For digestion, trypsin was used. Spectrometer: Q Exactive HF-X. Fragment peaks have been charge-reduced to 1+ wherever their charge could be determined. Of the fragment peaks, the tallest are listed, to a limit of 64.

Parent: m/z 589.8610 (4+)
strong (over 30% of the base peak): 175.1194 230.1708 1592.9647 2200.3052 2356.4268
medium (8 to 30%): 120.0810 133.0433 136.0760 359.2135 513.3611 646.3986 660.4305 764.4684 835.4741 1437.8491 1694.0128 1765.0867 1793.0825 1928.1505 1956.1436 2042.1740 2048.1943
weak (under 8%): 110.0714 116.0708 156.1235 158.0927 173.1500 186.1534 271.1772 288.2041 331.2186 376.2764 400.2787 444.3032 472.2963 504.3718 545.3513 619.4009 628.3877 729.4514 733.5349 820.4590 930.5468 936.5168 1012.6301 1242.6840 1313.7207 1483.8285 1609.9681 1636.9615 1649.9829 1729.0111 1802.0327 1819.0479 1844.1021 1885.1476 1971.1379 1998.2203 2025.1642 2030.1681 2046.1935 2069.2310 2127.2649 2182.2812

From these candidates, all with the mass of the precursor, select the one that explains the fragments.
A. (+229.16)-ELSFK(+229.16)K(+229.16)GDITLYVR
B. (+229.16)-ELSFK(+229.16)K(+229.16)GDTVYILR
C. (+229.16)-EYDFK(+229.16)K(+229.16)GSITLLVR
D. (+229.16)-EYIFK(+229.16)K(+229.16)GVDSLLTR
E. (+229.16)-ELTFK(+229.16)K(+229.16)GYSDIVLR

Choice B, (+229.16)-ELSFK(+229.16)K(+229.16)GDTVYILR. Per candidate, the matched b and y ions number 9 for A, 13 for B, 4 for C, 4 for D and 8 for E.

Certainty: confident
Assignments:
- Imm-F, 120.0810
- Imm-Y, 136.0760
- y1-NH3, 158.0927
- y1, 175.1194
- intact tag, 230.1708
- y2-NH3, 271.1772
- y2, 288.2041
- a1, 331.2186
- b1, 359.2135
- a2, 444.3032
- b2, 472.2963
- y5-NH3, 646.3986
- y6, 764.4684
- y8, 936.5168
- b8, 1592.9647
- b9, 1694.0128
- a10, 1765.0867
- b10, 1793.0825
- y12, 1885.1476
- a11, 1928.1505
- b11, 1956.1436
- y13, 1998.2203
- b12, 2069.2310
- p, 2356.4268